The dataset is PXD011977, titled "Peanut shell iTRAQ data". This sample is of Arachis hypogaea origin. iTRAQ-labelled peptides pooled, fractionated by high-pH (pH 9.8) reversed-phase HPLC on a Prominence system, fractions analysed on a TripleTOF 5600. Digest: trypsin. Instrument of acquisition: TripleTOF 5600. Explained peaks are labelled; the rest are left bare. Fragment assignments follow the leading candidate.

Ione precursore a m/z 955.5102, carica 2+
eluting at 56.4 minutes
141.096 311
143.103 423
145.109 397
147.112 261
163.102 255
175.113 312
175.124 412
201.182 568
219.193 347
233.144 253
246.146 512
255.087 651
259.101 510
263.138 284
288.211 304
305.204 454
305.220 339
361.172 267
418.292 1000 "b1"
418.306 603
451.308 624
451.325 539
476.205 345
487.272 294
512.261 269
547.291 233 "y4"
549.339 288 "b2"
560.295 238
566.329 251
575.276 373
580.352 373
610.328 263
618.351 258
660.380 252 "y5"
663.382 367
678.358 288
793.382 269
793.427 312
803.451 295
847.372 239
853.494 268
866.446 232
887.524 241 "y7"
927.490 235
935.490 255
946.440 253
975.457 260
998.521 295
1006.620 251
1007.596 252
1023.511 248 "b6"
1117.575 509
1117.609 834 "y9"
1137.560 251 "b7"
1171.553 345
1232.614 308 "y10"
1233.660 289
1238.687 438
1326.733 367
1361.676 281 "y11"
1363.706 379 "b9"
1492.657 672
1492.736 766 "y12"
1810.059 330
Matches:
  (itraq8)-LMEDTENLLMQIR [99%]
Mods: an iTRAQ 8-plex tag on the N-terminus; Error: +5.4 ppm; Observed mass: 1909.006 Da; Order taken from the database: T5-E6, M10-R13